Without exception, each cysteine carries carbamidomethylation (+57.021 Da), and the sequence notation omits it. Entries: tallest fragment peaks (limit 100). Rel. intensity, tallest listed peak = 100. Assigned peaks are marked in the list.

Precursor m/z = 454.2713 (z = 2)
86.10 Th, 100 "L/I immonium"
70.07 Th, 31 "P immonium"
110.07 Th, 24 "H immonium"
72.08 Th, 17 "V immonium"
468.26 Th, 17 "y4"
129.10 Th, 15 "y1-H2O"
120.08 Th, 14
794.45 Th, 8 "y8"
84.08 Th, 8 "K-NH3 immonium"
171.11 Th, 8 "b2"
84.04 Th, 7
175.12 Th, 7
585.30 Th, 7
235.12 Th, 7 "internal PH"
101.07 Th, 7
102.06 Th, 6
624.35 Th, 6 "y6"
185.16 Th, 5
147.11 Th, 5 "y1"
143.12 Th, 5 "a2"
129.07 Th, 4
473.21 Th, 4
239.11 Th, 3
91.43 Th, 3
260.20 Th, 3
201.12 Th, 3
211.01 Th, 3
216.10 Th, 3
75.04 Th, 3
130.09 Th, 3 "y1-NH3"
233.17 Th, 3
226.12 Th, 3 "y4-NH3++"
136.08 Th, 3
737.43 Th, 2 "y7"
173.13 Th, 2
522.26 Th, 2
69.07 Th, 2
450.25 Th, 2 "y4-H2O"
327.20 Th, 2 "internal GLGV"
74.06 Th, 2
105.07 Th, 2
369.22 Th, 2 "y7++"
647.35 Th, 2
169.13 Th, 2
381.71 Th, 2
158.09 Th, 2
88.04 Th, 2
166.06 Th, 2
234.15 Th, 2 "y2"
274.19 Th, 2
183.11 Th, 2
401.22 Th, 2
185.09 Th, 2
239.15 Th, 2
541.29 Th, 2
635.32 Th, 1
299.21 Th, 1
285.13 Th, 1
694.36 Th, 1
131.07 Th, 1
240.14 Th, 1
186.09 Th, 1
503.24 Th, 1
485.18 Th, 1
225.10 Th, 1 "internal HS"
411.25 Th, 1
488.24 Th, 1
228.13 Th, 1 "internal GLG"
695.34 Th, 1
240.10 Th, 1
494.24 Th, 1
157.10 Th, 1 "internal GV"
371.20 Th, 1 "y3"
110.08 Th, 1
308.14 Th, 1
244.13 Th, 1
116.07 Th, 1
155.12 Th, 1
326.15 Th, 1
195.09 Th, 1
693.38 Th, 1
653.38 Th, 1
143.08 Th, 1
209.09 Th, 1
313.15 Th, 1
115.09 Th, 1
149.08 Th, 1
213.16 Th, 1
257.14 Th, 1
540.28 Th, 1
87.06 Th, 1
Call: IGLGVPHSK (confidence 99%)
Modifications: none
Molecular formula: C41H70N12O11
Monoisotopic mass: 906.5287 Da
Error: -0.7 ppm
Explained intensity: 64%
Bond coverage: 7 of 8
Source protein: Mitochondrial outer membrane protein SLC25A46 (Slc25a46, Q9CQS4)
Location: 248-256
Measured neutral mass: 906.528 Da
Cleavage: one end was not made by the enzyme
Stretches of unproven order: G4-V5

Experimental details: The sample comes from Mus musculus. The sample: strain: B16F10; material: cells; genotype: stable expression of TurboID-MFN2; extract: streptavidin pull-down of biotinylated proteins. Digestion enzyme: trypsin. The instrument in this experiment was Q Exactive; ions were fragmented by HCD.